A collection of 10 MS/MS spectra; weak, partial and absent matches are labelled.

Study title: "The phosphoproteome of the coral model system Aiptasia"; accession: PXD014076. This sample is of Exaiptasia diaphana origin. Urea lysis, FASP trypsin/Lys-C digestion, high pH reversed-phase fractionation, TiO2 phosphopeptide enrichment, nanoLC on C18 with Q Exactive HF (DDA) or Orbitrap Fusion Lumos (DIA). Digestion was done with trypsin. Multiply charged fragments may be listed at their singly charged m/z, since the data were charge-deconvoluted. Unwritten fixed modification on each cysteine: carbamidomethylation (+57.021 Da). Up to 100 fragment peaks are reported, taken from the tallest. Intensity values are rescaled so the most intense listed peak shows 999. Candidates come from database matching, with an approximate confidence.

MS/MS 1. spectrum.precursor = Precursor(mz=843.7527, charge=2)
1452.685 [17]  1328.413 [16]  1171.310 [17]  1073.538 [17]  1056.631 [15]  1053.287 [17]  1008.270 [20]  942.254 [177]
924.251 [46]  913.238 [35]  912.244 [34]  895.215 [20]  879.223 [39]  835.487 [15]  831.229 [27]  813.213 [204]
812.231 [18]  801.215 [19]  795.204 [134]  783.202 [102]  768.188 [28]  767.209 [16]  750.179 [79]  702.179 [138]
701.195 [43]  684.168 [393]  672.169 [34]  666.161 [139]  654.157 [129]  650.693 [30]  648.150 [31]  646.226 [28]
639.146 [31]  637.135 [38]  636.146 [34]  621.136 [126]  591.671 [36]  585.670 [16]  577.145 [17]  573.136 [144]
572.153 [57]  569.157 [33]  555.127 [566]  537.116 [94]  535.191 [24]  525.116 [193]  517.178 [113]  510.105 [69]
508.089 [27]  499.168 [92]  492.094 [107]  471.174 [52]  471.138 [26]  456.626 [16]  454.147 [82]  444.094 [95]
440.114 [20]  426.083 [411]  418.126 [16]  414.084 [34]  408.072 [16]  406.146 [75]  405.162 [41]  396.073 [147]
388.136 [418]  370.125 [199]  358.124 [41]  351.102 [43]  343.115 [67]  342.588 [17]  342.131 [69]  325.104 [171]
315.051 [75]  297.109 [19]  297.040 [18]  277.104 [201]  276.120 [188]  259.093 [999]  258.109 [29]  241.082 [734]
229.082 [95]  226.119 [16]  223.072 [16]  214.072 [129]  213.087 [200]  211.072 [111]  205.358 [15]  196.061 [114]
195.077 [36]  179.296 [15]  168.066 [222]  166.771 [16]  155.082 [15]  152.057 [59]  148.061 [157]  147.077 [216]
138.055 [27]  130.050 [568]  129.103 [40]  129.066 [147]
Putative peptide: EEEEEES(+79.97)SEEEDH
How sure: 70%
Other possibilities: EEEEEESS(+79.97)EEEDH (confidence 5%); none of these (confidence 25%)
Same sequence; the site is what is uncertain.
Annotation (best match):
259.093 → b2+
241.082 → b2-H2O+
388.136 → b3+
370.125 → b3-H2O+
942.254 → b7+
517.178 → b4+
499.168 → b4-H2O+
924.251 → b7-H2O+
912.244 → y7+
646.226 → b5+
585.670 → y9++
456.626 → y7++

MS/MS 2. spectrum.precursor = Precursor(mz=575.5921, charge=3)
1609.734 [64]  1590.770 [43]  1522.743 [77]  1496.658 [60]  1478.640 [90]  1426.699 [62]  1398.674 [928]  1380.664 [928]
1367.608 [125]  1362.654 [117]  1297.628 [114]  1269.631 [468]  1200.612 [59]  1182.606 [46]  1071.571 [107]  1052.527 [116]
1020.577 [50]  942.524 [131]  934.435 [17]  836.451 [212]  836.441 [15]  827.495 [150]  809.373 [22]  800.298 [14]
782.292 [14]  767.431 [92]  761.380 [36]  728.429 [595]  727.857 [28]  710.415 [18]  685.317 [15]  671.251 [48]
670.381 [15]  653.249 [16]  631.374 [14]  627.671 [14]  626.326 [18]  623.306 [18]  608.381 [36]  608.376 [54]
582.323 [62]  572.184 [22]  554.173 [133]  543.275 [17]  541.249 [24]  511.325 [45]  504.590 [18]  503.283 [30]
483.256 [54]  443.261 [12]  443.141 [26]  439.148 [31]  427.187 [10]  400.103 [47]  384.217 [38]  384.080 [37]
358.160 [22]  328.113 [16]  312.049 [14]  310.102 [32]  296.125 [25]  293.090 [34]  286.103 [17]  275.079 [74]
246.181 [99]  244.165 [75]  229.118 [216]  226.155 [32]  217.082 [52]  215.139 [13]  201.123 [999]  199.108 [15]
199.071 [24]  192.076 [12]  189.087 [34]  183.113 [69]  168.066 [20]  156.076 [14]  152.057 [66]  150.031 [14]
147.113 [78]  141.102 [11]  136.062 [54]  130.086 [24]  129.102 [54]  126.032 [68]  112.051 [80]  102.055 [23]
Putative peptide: DLES(+79.97)EEDVPKQEVK
How sure: 99%
Other possibilities: none in contention
Annotation:
201.123 → a2+
1398.674 → y12-H3PO4+
728.429 → y6+
1269.631 → y11-H3PO4+
229.118 → b2+
827.495 → y7+
942.524 → y8+
1367.608 → y11+
1071.571 → y9+
246.181 → y2+
1478.640 → y12-H2O+
147.113 → y1+
1609.734 → y13+
582.323 → internal PKQEV
1496.658 → y12+
1200.612 → y10+
483.256 → internal PKQE
129.102 → y1-H2O+
1182.606 → y10-H2O+
226.155 → internal PK
503.283 → y4+
130.086 → y1-NH3+
102.055 → immonium E
358.160 → b3+
710.415 → y6-H2O+
631.374 → y5+
800.298 → b7-H3PO4+

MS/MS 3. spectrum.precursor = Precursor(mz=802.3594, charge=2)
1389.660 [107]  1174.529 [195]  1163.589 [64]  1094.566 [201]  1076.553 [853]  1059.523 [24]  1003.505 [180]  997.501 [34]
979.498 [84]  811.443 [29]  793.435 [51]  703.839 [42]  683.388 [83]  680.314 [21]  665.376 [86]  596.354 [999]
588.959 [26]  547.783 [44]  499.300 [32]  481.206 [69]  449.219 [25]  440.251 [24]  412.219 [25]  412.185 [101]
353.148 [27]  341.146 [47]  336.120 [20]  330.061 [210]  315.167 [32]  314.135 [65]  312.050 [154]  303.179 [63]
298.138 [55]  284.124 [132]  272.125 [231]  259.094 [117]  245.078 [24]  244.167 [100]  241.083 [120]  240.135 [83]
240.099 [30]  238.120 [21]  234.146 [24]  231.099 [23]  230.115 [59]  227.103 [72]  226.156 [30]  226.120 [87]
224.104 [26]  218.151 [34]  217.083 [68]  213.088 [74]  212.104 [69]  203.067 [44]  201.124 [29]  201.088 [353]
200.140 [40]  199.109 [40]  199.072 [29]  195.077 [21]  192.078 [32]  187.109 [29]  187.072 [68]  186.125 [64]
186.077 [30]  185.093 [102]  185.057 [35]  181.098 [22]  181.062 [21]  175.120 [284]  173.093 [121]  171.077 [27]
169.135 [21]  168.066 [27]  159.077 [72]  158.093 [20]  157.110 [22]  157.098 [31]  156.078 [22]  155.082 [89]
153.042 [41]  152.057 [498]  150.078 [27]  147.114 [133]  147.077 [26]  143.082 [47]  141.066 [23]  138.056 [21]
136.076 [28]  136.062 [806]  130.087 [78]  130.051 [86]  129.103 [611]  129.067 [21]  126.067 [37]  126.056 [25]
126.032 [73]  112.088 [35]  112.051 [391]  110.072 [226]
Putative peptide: AEAAS(+79.97)PGEQSPPVQR
How sure: 99%
Other possibilities: none in contention
Annotation:
596.354 → y5+
1076.553 → y10-H2O+
201.088 → b2+
175.120 → y1+
272.125 → b3+
1094.566 → y10+
284.124 → internal PGE
173.093 → a2+
412.185 → b5-H3PO4+
665.376 → y6-H2O+
979.498 → y9-H2O+
683.388 → y6+
1163.589 → y11-H3PO4+
303.179 → y2+
793.435 → y7-H2O+
547.783 → y10++
112.088 → immonium R-NH3
499.300 → y4+
811.443 → y7+
157.110 → y1-H2O+
158.093 → y1-NH3+

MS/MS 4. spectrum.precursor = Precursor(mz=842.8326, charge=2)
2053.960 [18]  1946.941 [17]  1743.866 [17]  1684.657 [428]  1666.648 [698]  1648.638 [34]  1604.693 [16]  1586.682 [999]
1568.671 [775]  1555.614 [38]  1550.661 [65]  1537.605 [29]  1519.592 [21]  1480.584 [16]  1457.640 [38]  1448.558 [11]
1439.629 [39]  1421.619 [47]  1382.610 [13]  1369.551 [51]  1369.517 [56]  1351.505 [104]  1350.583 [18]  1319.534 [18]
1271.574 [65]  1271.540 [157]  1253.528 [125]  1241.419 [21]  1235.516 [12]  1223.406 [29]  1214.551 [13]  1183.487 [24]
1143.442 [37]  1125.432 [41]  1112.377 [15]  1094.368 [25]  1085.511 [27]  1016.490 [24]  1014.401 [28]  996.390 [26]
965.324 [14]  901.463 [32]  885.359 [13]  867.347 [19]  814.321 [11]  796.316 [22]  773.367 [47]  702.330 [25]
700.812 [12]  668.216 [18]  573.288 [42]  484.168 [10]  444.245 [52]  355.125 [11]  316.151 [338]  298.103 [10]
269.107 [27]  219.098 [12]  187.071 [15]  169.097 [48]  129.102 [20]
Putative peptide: EGEGES(+79.97)DKAEEKPAE
How sure: 99%
Other possibilities: none in contention
Annotation:
1684.657 → precursor+
316.151 → y3+
1271.540 → b12-H3PO4+
1351.505 → b12-H2O+
1271.574 → y12-H3PO4+
1369.517 → b12+
444.245 → y4+
1369.551 → y12+
773.367 → y7+
573.288 → y5+
1439.629 → b14-H3PO4+
1555.614 → y14+
1457.640 → y14-H3PO4+
1143.442 → b11-H3PO4+
901.463 → y8+
1223.406 → b11-H2O+
1537.605 → b14+
1014.401 → b10-H3PO4+
1085.511 → y10-H3PO4+
1094.368 → b10-H2O+
702.330 → y6+
1016.490 → y9+
1183.487 → y10+
1519.592 → b14-H2O+
1241.419 → b11+
1480.584 → y13-H2O+
1112.377 → b10+
187.071 → b2+
965.324 → b9-H2O+
1214.551 → y11-H3PO4+
885.359 → b9-H3PO4+
700.812 → y13-H3PO4++
219.098 → y2+
1448.558 → b13-H2O+
814.321 → b8-H3PO4+
355.125 → b4-H2O+
298.103 → b3-H2O+
484.168 → b5-H2O+

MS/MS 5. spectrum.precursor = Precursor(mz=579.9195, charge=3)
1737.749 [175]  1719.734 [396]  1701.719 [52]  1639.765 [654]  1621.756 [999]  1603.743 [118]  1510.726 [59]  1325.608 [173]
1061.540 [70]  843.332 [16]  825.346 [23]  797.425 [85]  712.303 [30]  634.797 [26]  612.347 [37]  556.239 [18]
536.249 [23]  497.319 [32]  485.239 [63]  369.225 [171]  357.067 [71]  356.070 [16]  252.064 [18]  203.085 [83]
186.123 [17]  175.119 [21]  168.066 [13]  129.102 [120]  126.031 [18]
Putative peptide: EGKGTES(+79.97)GDNADKPPR
How sure: 55%
Other possibilities: EGKGT(+79.97)ESGDNADKPPR (confidence 45%)
Same sequence; the site is what is uncertain.
Annotation (best match):
1737.749 → precursor+
1325.608 → y13-H3PO4+
369.225 → y3+
797.425 → y7+
485.239 → y9++
1510.726 → y15-H3PO4+
612.347 → y5+
497.319 → y4+
712.303 → y13++
634.797 → y12-H3PO4++
175.119 → y1+

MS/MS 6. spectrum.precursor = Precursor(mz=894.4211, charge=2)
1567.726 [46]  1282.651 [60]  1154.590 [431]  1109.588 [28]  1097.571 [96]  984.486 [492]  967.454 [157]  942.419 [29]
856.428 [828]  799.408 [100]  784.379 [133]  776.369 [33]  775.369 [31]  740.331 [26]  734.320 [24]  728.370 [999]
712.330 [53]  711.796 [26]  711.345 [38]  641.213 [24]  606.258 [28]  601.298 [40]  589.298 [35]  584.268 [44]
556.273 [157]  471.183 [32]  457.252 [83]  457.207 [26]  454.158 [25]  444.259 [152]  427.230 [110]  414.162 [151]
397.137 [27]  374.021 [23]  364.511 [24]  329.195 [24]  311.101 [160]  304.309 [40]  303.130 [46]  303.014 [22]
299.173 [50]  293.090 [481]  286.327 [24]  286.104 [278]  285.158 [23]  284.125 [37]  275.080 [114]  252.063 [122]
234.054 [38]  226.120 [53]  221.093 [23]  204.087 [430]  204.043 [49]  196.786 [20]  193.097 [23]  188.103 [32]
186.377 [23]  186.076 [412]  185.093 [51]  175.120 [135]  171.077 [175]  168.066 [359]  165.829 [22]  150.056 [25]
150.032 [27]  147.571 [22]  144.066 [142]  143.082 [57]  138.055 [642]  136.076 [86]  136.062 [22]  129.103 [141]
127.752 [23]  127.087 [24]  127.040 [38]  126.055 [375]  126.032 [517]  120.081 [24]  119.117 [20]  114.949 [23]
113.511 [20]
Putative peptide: GYP(+15.99)GDQGLQGAP(+15.99)GNP(+15.99)GVR
How sure: 70%
Other possibilities: none of these (confidence 30%)
Annotation:
728.370 → y7+
856.428 → y9+
984.486 → y10+
1154.590 → y12+
286.104 → internal P(+15.99)GD
967.454 → y10-NH3+
444.259 → y4+
414.162 → internal P(+15.99)GDQ
175.120 → y1+
784.379 → y16++
427.230 → y4-NH3+
799.408 → y8+
1097.571 → y11+
136.076 → immonium Y
1282.651 → y13+
299.173 → internal QGL
584.268 → internal P(+15.99)GDQGL
711.345 → y7-NH3+
471.183 → internal P(+15.99)GDQG
775.369 → y16-H2O++
193.097 → a2+
221.093 → b2+

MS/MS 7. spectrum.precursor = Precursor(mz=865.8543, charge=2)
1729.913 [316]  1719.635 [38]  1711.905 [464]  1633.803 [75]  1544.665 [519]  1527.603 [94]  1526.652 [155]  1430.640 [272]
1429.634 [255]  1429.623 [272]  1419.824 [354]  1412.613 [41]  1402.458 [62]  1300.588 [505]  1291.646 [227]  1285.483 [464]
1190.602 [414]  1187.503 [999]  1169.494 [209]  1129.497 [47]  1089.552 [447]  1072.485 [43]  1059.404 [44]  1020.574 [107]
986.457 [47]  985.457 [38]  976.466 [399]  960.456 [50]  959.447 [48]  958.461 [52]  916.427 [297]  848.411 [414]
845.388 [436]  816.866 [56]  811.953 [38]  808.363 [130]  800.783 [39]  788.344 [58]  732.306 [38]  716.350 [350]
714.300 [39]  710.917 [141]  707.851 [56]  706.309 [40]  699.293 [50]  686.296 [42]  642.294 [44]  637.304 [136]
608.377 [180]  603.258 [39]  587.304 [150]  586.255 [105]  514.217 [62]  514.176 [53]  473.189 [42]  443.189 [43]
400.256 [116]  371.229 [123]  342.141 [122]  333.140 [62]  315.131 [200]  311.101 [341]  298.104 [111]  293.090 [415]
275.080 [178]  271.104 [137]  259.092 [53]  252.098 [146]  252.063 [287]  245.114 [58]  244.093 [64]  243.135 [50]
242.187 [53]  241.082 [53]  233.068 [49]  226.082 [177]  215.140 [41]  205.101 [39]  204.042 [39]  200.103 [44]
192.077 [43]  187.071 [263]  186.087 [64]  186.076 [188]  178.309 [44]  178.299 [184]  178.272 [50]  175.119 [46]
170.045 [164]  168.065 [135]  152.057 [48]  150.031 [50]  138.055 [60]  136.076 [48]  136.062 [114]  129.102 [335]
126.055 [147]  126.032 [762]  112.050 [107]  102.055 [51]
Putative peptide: LKESEEEAS(+79.97)SDLENA
How sure: 75%
Other possibilities: LKESEEEASS(+79.97)DLENA (confidence 25%)
Same sequence; the site is what is uncertain.
Annotation (best match):
1187.503 → b11-H3PO4+
1300.588 → b12-H3PO4+
1285.483 → b11+
845.388 → b7+
716.350 → b6+
916.427 → b8+
1430.640 → b13-H3PO4+ isotope
187.071 → y2-NH3+
1429.634 → b13-H3PO4+
315.131 → y3-H2O+
587.304 → b5+
371.229 → b3+
1527.603 → b13+
186.087 → y2-H2O+
333.140 → y3+
788.344 → y8-H3PO4+
816.866 → precursor-H3PO4++
242.187 → b2+
102.055 → immonium E
986.457 → b9-H3PO4+ isotope
1072.485 → b10-H3PO4+
985.457 → b9-H3PO4+

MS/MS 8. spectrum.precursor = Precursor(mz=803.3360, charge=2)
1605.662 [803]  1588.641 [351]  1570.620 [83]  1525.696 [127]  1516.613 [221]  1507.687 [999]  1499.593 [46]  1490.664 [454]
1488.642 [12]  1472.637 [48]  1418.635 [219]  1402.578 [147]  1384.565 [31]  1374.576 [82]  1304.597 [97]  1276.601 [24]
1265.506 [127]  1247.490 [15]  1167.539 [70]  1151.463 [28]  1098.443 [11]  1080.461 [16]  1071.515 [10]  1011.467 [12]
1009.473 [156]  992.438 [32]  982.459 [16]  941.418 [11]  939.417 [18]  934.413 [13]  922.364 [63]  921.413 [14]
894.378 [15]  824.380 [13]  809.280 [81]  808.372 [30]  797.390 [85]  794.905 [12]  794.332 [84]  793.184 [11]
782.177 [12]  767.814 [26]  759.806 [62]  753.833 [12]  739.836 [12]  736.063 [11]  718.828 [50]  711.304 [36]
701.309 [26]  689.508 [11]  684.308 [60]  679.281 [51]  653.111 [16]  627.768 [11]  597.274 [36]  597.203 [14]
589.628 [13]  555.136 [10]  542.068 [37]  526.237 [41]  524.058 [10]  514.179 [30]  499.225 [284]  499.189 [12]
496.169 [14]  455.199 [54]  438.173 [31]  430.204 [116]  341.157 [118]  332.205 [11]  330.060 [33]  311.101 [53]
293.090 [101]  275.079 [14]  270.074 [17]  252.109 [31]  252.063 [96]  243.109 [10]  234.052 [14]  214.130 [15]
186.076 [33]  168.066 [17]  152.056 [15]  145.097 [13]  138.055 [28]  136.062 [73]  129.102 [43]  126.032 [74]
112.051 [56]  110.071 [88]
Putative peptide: GRTDS(+79.97)PDISAANHNA
How sure: 99%
Other possibilities: none in contention
Annotation:
1605.662 → precursor+
499.225 → b5-H3PO4+
1516.613 → b14+
1418.635 → b14-H3PO4+
1009.473 → y10+
1402.578 → b13+
1265.506 → b12+
341.157 → y3+
430.204 → b4+
1304.597 → b13-H3PO4+
110.071 → immonium H
797.390 → y8+
794.332 → precursor-H2O++
1374.576 → a13+
809.280 → b7+
1167.539 → b12-H3PO4+
922.364 → b8+
684.308 → y7+
455.199 → y4+
1499.593 → b14-NH3+
526.237 → y5+
711.304 → b7-H3PO4+
597.274 → y6+
992.438 → y10-NH3+
438.173 → y4-NH3+
1384.565 → b13-H2O+
1151.463 → b11+
982.459 → b10-H3PO4+
214.130 → b2+
597.203 → b5+
824.380 → b8-H3PO4+

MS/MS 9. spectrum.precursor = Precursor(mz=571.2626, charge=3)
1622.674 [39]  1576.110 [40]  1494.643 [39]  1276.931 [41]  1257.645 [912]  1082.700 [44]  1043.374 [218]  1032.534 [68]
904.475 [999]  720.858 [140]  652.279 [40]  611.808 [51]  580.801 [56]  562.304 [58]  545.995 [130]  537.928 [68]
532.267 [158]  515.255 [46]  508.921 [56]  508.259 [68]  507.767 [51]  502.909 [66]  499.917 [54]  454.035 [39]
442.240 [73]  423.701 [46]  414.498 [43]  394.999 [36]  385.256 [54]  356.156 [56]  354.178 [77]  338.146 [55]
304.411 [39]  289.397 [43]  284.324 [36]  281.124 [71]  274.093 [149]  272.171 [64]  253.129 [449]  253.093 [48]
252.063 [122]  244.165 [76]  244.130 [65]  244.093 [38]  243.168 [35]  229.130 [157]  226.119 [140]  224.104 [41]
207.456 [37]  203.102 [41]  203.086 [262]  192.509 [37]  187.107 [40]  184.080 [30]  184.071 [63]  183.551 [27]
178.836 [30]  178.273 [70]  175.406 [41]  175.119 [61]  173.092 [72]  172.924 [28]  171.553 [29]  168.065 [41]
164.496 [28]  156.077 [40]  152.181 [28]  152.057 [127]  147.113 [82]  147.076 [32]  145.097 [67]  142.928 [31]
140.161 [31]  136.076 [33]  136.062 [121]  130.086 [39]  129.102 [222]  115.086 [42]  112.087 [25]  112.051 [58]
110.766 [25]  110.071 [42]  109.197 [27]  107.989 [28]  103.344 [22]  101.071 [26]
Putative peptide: ATS(+79.97)NPQQPGNNHLPR via the M+1 peak
How sure: 95%
Other possibilities: none in contention
Annotation:
904.475 → y8+
1257.645 → y11+
720.858 → y13-H3PO4++
354.178 → internal PQQ
173.092 → b2+
1032.534 → y9+
508.259 → y9-NH3++
145.097 → a2+
272.171 → y2+
175.119 → y1+
580.801 → y10++
356.156 → b4-H3PO4+
385.256 → y3+
110.071 → immonium H
101.071 → immonium Q
112.087 → immonium R-NH3

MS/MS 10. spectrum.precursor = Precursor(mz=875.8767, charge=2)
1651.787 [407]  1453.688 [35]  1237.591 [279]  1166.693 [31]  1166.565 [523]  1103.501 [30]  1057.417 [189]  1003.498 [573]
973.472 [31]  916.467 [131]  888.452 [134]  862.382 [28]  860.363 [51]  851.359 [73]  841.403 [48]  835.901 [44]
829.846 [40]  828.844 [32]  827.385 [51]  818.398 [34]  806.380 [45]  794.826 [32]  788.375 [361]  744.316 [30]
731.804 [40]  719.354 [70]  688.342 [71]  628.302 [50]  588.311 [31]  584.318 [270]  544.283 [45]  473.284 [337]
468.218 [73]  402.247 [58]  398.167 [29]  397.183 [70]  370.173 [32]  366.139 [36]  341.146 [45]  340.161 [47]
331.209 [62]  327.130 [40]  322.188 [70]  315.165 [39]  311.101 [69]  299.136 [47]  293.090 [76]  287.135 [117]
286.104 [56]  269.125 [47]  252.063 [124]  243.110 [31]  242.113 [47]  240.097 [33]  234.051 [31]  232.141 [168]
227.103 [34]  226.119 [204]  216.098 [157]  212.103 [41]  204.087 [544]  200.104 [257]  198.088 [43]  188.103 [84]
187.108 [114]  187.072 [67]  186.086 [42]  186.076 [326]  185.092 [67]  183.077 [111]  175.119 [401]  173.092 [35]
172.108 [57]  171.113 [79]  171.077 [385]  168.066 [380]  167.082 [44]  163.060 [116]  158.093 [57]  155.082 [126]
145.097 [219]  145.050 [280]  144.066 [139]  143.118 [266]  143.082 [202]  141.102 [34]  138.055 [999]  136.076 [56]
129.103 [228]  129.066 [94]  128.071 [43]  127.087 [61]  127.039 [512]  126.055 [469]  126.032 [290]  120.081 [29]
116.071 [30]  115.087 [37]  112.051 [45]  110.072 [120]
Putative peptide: AQNTAYSKS(+79.97)MDAAVGR via the M+1 peak
How sure: 80%
Other possibilities: none of these (confidence 20%)
Annotation:
1003.498 → y10-H3PO4+
1166.565 → y11-H3PO4+
175.119 → y1+
788.375 → y8-H3PO4+
473.284 → y5+
1237.591 → y12-H3PO4+
200.104 → b2+
232.141 → y2+
916.467 → y9-H3PO4+
287.135 → internal NTA
183.077 → b2-NH3+
468.218 → b5-H2O+
719.354 → y7+
397.183 → b4-H2O+
331.209 → y3+
402.247 → y4+
158.093 → y1-NH3+
172.108 → a2+
136.076 → immonium Y
269.125 → internal NTA-H2O
588.311 → y6+
398.167 → b4-NH3+